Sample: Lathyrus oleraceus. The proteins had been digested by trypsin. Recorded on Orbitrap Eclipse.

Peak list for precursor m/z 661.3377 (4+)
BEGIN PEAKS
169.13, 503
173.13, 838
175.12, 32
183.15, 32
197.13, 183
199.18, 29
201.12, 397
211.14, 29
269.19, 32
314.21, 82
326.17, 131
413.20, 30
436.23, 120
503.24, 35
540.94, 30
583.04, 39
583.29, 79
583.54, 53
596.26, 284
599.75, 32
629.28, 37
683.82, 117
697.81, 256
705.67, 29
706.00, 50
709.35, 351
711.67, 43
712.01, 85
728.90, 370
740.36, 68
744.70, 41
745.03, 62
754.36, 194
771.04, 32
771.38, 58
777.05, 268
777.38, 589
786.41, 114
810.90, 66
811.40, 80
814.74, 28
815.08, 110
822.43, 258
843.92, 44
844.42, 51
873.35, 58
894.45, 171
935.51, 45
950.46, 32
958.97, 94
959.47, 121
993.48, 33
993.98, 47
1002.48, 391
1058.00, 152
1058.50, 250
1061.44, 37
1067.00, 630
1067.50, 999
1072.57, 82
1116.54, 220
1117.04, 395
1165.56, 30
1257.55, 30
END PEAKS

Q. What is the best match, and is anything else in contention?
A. SLLPVESETDDLRDHIIIC[+57.0215]GFGR
Assignment confidence: almost certain, 99%

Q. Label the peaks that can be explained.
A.
mz,ion
169.13,internal-PV-CO
173.13,a2
175.12,y1
183.15,internal-LP-CO
197.13,internal-PV
201.12,b2
211.14,internal-LP
314.21,b3
326.17,internal-PVE
413.20,internal-PVES
436.23,y4
583.04,y20 4+
583.29,y20 4+ iso1
583.54,y20 4+ iso2
596.26,y5
709.35,y6
711.67,y18 3+
712.01,y18 3+ iso1
728.90,y12 2+
744.70,y19 3+
745.03,y19 3+ iso1
777.05,y20 3+
777.38,y20 3+ iso1
786.41,y13 2+
814.74,y21 3+
822.43,y7
843.92,y14 2+
844.42,y14 2+ iso1
894.45,y15 2+
935.51,y8
950.46,y16-NH3 2+
958.97,y16 2+
959.47,y16 2+ iso1
993.48,y17-H2O 2+
993.98,y17-NH3 2+
1002.48,y17 2+
1058.00,y18-H2O 2+
1058.50,y18-NH3 2+
1067.00,y18 2+
1067.50,y18 2+ iso1
1072.57,y9
1116.54,y19 2+
1117.04,y19 2+ iso1